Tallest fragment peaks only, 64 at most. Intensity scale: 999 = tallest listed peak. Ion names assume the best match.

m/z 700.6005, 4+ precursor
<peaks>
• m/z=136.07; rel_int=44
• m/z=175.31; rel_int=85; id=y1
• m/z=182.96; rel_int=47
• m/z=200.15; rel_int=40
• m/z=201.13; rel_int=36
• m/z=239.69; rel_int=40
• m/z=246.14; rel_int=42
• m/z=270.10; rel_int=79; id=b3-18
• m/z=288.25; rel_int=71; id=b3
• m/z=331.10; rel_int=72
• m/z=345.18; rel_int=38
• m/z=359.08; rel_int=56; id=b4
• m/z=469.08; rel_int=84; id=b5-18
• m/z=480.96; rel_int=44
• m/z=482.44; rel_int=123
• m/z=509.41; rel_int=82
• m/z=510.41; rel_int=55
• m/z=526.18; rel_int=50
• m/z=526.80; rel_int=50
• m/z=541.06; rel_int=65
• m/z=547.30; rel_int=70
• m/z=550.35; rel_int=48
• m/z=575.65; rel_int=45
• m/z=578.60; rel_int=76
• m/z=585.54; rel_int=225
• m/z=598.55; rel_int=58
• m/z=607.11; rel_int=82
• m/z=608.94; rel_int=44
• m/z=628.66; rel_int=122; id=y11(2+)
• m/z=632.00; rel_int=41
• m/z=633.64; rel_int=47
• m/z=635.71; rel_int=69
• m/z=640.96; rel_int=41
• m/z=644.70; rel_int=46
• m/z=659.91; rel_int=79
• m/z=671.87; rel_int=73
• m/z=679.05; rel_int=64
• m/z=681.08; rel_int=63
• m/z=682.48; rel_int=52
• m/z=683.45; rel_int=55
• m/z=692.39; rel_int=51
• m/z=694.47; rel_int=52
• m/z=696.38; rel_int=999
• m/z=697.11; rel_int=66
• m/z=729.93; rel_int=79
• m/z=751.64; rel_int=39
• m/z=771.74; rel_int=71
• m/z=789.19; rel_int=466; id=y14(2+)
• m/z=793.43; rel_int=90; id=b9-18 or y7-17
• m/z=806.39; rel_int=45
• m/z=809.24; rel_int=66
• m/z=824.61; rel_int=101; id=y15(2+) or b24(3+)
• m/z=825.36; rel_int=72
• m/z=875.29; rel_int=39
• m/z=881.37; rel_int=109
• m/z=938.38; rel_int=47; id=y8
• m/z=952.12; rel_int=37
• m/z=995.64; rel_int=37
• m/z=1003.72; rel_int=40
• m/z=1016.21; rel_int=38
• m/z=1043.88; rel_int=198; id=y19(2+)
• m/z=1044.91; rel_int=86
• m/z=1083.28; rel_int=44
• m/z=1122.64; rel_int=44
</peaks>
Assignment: GTEAQAGVPDLLAPHSESTQSTHRPGR
Reliability: 90%
PTMs: none
Chemical formula: C116H187N39O42
Theoretical neutral mass: 2798.3696 Da
Precursor error: +1.2 ppm
Intensity explained: 25%
Backbone bonds with an ion: 7 of 26
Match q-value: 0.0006

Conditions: The biological material was derived from Methylorubrum extorquens PA1. Conditions of this sample: strain: PA1; material: bacterial cells. The digest was prepared with trypsin. Setup: Orbitrap Fusion, HCD. Fragments were measured at unit resolution, so match them within 0.5 m/z.